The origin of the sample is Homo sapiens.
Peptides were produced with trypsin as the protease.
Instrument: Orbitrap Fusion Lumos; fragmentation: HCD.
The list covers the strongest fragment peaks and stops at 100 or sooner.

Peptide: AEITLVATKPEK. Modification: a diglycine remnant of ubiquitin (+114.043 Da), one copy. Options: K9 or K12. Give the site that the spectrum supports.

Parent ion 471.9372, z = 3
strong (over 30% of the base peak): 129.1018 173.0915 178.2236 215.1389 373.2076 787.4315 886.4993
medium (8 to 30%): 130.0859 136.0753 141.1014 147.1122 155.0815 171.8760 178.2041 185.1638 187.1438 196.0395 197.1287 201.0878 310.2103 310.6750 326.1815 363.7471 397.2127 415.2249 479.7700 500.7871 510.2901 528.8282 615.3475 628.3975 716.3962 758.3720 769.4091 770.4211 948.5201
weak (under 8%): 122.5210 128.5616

So it is K9: AEITLVATK(+114.04)PEK. There is a fit between y1 at 147.1122 and y3 at 373.2076 and K9, and none between y1 at 147.1122 and y3 at 373.2076 and K12.

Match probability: 99%
Fragment annotation: 129.1018 y1-18; 130.0859 y1-17; 147.1122 y1; 173.0915 a2; 187.1438 internal IT-28; 197.1287 internal IT-18; 201.0878 b2; 215.1389 internal IT; 373.2076 y3; 397.2127 b4-18; 415.2249 b4; 510.2901 b5-18; 615.3475 y4; 716.3962 y5; 787.4315 y6; 886.4993 y7